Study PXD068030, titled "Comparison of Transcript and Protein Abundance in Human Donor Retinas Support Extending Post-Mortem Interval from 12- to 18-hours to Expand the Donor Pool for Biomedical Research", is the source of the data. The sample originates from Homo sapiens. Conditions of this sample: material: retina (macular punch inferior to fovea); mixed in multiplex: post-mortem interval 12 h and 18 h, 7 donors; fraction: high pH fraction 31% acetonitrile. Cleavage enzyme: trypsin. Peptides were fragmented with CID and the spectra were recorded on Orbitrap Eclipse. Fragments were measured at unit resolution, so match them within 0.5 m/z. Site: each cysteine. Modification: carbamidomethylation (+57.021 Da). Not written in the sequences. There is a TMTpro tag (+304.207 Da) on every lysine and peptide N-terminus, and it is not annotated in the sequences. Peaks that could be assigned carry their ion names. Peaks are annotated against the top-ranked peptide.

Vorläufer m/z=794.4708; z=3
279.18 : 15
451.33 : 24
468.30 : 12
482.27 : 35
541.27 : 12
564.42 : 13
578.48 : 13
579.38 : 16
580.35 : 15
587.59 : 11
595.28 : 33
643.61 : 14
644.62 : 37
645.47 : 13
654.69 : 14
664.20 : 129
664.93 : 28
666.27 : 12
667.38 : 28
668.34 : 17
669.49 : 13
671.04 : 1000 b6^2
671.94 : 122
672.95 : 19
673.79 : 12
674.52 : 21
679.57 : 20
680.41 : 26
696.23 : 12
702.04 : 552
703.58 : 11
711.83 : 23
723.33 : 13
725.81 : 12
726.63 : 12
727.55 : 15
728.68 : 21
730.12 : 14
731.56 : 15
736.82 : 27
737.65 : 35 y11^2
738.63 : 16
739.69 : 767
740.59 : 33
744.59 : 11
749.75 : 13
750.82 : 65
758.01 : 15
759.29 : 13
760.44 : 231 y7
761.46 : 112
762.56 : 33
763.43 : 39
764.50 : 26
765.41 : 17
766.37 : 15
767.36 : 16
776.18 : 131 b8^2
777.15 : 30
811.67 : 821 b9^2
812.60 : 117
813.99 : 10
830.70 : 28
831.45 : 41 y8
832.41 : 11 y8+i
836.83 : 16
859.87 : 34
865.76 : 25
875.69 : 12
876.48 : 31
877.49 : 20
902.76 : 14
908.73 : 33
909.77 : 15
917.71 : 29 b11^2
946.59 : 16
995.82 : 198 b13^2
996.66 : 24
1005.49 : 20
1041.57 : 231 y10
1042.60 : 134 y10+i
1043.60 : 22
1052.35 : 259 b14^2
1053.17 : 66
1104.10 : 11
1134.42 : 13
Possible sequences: {"LDVEFKPLAPDGVLLF": "confident, 99%"}
Modifications: only the fixed ones
Calculated monoisotopic mass: 2380.3903 Da
Mass error: +0.1 ppm
Bonds covered: 7 of 15
Protein: Basement membrane-specific heparan sulfate proteoglycan core protein (HSPG2, P98160)
Organism: Homo sapiens
Order not shown by the fragments: L1-F5, P7-L8, P10-D11, G12-V13, L15-F16